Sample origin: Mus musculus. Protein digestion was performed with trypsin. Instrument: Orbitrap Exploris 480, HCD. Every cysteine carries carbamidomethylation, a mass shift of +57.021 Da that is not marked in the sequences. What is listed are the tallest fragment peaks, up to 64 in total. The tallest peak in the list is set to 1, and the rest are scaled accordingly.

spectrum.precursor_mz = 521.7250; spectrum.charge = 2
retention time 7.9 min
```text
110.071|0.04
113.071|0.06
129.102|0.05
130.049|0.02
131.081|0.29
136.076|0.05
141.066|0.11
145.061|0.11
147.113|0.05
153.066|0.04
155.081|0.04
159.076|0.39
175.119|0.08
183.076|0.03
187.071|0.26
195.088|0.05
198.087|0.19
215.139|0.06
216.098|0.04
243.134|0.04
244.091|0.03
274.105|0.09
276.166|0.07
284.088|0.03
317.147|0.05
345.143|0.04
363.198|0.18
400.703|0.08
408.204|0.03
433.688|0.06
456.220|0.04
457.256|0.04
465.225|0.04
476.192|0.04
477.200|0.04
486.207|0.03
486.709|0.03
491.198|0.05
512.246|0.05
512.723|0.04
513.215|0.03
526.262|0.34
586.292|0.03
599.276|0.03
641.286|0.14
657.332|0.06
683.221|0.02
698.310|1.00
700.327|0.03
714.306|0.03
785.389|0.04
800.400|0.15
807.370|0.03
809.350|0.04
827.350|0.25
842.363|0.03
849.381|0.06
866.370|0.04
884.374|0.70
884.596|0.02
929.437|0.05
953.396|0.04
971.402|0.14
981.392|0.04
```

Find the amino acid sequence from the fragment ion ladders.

The 2+ precursor at m/z 521.7250 corresponds to a neutral mass of 1041.435 Da.

y-ion ladder, read starting at the C-terminus, from H2O plus a proton (19.018):
y1 175.119: +156.101 = R
y2 276.166: +101.047 = T
y3 363.198: +87.032 = S
y4 526.262: +163.064 = Y
y5 641.286: +115.024 = D
y6 698.310: +57.024 = G
y7 827.350: +129.040 = E
y8 884.374: +57.024 = G
y9 971.402: +87.028 = S
MH+ - last y ion: 71.04 = A

b ladder from the N-terminus, baseline proton = 1.007:
b2 159.076: +158.069 = a gap (could be A + S, or G + T, in either order)
b3 216.098: +57.022 = G
b4 345.143: +129.045 = E

The sequence assigned to this spectrum is ASGEGDYSTR, and its computed mass is 1041.436 Da.

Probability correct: 99%
Annotated peaks:
698.310  y6+
884.374  y8+
159.076  b2+
526.262  y4+
131.081  a2+
187.071  int GE
827.350  y7+
198.087  b3-H2O+
363.198  y3+
971.402  y9+
641.286  y5+
141.066  b2-H2O+
145.061  int SG
274.105  int SGE
175.119  y1+
276.166  y2+
433.688  y8-H2O++
317.147  a4+
136.076  immonium Y
477.200  y9-H2O++
512.723  parent-H2O++
216.098  b3+
345.143  b4+
809.350  y7-H2O+
953.396  y9-H2O+
866.370  y8-H2O+
486.207  y9++
486.709  y9++ isotope
244.091  int GEG
513.215  parent-NH3++